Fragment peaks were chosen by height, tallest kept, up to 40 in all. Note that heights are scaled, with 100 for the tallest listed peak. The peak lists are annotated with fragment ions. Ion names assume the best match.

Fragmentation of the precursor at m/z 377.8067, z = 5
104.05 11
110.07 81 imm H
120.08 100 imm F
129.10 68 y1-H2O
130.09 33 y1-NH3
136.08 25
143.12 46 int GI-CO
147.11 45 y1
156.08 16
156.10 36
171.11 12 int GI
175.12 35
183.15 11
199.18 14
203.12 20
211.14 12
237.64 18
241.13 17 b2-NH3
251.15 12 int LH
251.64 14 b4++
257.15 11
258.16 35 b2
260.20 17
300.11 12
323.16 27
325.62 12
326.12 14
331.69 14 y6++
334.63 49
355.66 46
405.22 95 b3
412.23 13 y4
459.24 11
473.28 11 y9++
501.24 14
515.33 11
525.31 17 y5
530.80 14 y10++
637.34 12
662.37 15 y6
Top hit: TRFPPEPN[+0.9840]GILHIGHAK (confidence 99%)
Explained intensity: 60%
Backbone bonds with an ion: 9 of 16
Organism: Homo sapiens
Precursor neutral mass: 1883.997 Da

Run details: Sample source (organism): Homo sapiens. The sample: material: liver tissue; method: LC-MS/MS, Q Exactive HF. Proteolytic enzyme: trypsin. The method of fragmentation was HCD.